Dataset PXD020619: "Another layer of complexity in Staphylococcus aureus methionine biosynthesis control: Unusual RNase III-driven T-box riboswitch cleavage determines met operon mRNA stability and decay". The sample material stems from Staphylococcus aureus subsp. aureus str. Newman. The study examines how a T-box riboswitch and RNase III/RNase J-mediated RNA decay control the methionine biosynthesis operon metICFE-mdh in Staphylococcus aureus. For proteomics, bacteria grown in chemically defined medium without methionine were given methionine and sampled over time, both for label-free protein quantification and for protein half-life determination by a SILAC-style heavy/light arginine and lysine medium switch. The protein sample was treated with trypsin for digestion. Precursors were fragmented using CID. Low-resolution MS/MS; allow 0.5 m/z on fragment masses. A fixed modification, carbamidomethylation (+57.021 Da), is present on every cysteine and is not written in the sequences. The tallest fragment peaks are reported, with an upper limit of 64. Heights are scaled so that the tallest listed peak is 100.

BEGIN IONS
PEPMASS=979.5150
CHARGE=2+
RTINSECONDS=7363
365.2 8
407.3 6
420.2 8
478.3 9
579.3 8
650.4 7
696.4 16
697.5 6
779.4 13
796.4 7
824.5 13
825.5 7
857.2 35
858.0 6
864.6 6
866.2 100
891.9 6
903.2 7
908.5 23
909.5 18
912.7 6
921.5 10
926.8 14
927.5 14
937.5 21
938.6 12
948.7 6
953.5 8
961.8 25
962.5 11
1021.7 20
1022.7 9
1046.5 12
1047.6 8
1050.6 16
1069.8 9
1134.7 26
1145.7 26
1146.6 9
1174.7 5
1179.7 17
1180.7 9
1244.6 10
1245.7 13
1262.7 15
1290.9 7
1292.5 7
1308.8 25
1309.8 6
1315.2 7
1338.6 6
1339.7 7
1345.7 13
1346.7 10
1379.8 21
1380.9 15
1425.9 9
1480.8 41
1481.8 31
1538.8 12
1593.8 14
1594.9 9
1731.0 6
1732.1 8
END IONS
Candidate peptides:
* VQHLTAEEIIQYISDAK (99%)
Modified residues: none
Molecular formula: C87H140N22O29
Bonds covered: 12 of 16
Source protein: 2,3,4,5-tetrahydropyridine-2,6-dicarboxylate N-acetyltransferase (dapH, A6QGU8)
Protein positions: 2-18
Species: Staphylococcus aureus
Order taken from the database: V1-Q2, S14-K17
Peaks accounted for: 866.2 [y15++], 1480.8 [y13], 857.2 [y15-H2O++], 1481.8 [y13 isotope], 1134.7 [b10], 1308.8 [y11], 908.5 [b8], 1379.8 [y12], 937.5 [y8], 1021.7 [b9], 1179.7 [y10], 1050.6 [y9], 696.4 [y6], 1380.9 [y12 isotope], 1262.7 [b11], 1593.8 [y14], 779.4 [b7], 824.5 [y7], 1245.7 [b11-NH3], 938.6 [y8 isotope], 1538.8 [b13], 1244.6 [b11-H2O], 478.3 [b4], 1180.7 [y10 isotope], 1022.7 [b9 isotope], 1594.9 [y14 isotope], 1425.9 [b12], 365.2 [b3], 1732.1 [y15 isotope], 579.3 [b5], 420.2 [y4], 650.4 [b6], 825.5 [y7 isotope], 1731.0 [y15], 697.5 [y6 isotope], 1309.8 [y11 isotope]